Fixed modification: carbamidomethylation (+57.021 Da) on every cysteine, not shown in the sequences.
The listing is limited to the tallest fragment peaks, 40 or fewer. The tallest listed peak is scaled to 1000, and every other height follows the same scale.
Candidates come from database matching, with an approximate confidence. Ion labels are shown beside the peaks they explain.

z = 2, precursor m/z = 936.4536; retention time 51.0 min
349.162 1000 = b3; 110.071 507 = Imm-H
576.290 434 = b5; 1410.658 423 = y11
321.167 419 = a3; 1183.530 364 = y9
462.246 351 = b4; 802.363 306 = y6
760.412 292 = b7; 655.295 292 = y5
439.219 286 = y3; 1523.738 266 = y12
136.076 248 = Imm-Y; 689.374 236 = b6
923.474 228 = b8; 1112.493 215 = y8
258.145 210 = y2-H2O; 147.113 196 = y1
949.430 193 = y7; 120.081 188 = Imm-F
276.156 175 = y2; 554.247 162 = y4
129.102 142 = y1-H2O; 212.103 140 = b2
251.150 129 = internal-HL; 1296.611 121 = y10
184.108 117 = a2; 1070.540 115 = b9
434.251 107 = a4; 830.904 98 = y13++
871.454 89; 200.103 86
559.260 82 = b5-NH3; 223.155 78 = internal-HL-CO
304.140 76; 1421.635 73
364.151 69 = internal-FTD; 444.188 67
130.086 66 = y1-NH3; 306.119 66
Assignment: (+26.02)-NAHLNIAYFFTDYEK - probable, 90%
Modifications: an acetaldehyde adduct on the N-terminus | Monoisotopic mass: 1870.8890 Da | Explained intensity: 95% | Cleavages seen: 13 of 14 | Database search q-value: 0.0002 | Residues the ladder does not order: N1-A2

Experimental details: Species: Prevotella intermedia ATCC 25611 = DSM 20706. Sample conditions: strain: ATCC 25611. The peptides come from proteins digested with trypsin. The mass spectrometer used for acquisition was Orbitrap Fusion Lumos.